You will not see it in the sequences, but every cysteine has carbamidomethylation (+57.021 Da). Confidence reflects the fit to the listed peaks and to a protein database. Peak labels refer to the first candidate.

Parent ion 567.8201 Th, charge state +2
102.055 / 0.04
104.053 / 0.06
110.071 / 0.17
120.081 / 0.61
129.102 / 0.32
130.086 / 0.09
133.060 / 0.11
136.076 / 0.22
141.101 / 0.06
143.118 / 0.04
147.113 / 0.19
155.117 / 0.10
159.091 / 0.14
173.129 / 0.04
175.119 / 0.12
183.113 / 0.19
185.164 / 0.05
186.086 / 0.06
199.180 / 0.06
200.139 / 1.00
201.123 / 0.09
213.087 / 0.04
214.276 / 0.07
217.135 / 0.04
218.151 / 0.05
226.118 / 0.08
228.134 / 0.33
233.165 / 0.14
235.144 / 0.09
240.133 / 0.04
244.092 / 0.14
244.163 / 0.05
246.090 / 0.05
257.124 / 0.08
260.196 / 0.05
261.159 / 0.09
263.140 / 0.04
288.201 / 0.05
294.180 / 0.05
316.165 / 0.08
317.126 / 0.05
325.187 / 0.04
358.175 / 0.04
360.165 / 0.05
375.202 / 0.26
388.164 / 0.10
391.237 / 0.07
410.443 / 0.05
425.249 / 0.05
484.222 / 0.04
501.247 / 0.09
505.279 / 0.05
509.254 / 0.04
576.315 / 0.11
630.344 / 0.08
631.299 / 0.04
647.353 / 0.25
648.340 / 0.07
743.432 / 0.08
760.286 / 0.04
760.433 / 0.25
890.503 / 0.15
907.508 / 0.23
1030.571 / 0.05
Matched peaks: 147.113 = y1, 260.196 = y2, 391.237 = y3, 505.279 = y4, 576.315 = y5, 647.353 = y6, 760.433 = y7, 907.508 = y8, 228.134 = b2, 375.202 = b3, 129.102 = y1-H2O, 130.086 = y1-NH3, 358.175 = b3-NH3, 200.139 = a2, 186.086 = internal AN, 233.165 = internal LF-CO, 246.090 = internal NM, 257.124 = internal AAN, 261.159 = internal LF, 317.126 = internal ANM, 388.164 = internal AANM, 104.053 = imm M, 120.081 = imm F
What it could be:
1) NLFLAANMIK | 99%
Modified residues: none
Molecular formula: C52H87N13O13S
Error: -0.9 ppm
Explained intensity: 59%
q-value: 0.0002
Order taken from the database: N1-L2

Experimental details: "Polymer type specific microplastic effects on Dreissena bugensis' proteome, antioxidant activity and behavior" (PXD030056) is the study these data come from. The sample derives from Dreissena rostriformis bugensis. Conditions of this sample: material: digestive gland. The peptides come from proteins digested with trypsin. Measurements were performed with Q Exactive HF-X as the instrument.